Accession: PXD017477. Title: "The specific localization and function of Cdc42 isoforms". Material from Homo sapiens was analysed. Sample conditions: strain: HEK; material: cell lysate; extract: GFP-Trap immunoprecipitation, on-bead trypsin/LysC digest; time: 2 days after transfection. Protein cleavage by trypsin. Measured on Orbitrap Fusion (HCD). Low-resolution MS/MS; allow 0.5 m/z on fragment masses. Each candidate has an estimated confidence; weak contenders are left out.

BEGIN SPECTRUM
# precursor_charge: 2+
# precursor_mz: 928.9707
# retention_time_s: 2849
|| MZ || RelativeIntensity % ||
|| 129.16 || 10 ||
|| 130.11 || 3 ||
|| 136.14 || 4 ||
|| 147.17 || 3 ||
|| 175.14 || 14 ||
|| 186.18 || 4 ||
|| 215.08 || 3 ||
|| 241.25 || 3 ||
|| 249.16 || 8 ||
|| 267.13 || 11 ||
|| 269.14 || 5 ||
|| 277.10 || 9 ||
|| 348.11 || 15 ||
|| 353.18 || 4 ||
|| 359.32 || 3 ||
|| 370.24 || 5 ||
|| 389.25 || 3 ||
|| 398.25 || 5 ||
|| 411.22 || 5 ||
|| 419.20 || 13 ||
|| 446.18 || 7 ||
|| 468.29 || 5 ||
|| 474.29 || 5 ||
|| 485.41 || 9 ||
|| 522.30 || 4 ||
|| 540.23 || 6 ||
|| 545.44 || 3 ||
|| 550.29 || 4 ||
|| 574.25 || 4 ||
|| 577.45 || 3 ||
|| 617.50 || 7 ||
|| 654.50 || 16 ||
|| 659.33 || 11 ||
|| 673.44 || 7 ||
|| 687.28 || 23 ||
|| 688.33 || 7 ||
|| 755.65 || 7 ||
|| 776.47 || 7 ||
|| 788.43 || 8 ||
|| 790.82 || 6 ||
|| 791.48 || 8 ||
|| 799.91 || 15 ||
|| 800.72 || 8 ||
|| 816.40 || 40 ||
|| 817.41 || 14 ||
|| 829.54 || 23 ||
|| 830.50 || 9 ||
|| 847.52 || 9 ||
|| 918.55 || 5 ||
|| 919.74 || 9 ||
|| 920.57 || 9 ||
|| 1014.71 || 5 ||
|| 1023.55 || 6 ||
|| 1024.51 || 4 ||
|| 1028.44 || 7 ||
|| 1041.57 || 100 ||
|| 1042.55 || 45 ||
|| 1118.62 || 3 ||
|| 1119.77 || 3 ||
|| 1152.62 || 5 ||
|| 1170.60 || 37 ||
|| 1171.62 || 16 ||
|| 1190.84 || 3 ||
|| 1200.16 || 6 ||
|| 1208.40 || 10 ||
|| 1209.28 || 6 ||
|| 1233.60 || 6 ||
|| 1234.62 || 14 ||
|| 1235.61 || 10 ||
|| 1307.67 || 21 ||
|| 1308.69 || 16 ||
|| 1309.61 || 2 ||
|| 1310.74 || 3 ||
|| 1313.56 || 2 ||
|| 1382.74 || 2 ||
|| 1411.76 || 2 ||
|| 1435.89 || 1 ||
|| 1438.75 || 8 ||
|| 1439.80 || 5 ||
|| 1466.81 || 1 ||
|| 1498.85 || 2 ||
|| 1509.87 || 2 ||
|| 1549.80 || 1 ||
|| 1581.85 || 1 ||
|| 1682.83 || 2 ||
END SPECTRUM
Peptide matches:
  LYAAMHEPDGVAGVSAIR (high, 99%)
Mods: none; Molecular formula: C81H129N23O25S; Precursor error: +1.0 ppm; Share of listed intensity explained: 67%; Bonds covered: 12 of 17; From protein: Serine/threonine-protein kinase ATR (ATR, Q13535); Position in protein: 1679-1696; Organism: Homo sapiens; Observed mass: 1855.927 Da; Residues the ladder does not order: L1-Y2, P8-D9, G10-V11, A12-G13, A16-I17
Fragment ions:
- y11, 1041.57
- y11 iso1, 1042.55
- b7, 816.40
- y12, 1170.60
- y9, 829.54
- b6, 687.28
- y13, 1307.67
- y13 iso1, 1308.69
- y12 iso1, 1171.62
- y13^2, 654.50
- b3, 348.11
- b7 iso1, 817.41
- y1, 175.14
- b4, 419.20
- a6, 659.33
- precursor-H2O^2, 919.74
- b2, 277.10
- y9 iso1, 830.50
- a7, 788.43
- y14, 1438.75
- a2, 249.16
- b9, 1028.44
- b6 iso1, 688.33
- y4, 446.18
- y7, 673.44
- y16^2, 790.82
- y11-H2O, 1023.55
- y14 iso1, 1439.80
- y12-H2O, 1152.62
- Y immonium, 136.14
- a5, 522.30
- b5, 550.29
- y3, 359.32
- y5, 545.44
- b17, 1682.83
- b14, 1411.76